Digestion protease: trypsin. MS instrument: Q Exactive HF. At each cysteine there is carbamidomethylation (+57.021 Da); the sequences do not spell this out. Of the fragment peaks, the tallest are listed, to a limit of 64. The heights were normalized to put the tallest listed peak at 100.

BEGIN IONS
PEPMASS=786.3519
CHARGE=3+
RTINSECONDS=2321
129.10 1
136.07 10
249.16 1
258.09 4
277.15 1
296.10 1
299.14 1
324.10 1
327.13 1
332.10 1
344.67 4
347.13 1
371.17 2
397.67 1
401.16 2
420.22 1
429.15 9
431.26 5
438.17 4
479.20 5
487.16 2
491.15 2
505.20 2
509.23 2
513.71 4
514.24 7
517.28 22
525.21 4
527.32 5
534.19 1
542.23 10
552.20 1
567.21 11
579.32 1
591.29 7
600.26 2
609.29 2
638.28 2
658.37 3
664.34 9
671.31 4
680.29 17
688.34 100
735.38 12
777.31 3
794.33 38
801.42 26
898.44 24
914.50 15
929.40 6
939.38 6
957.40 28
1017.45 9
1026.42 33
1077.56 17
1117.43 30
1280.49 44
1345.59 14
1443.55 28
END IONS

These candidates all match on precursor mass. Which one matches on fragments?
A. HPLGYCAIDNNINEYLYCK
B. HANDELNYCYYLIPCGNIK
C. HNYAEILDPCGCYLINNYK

B; HANDELNYCYYLIPCGNIK.

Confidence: firm, 99%
Assigned peaks:
431.26 → y4
591.29 → y5
688.34 → y6
344.67 → y6 2+
801.42 → y7
914.50 → y8
1077.56 → y9
438.17 → b4
567.21 → b5
680.29 → b6
794.33 → b7
397.67 → b7 2+
957.40 → b8
479.20 → b8 2+
1117.43 → b9
1280.49 → b10
1443.55 → b11
129.10 → y1-H2O
671.31 → y6-NH3
777.31 → b7-NH3
939.38 → b8-H2O
249.16 → int YL-CO
258.09 → int PC
277.15 → int YL
296.10 → int YC-CO
299.14 → int YY-CO
324.10 → int YC
327.13 → int YY
332.10 → int CGN
371.17 → int IPC
429.15 → int PCGN
487.16 → int YCY
542.23 → int PCGNI
136.07 → imm Y
Probable co-eluting peptide: KLEGVTCNDAEGALYAFPCIK, 3+, precursor 786.04. Ions: y3 420.22, y4 517.28, b5 527.32, y5 664.34, y6 735.38, y7 898.44, b13 1345.59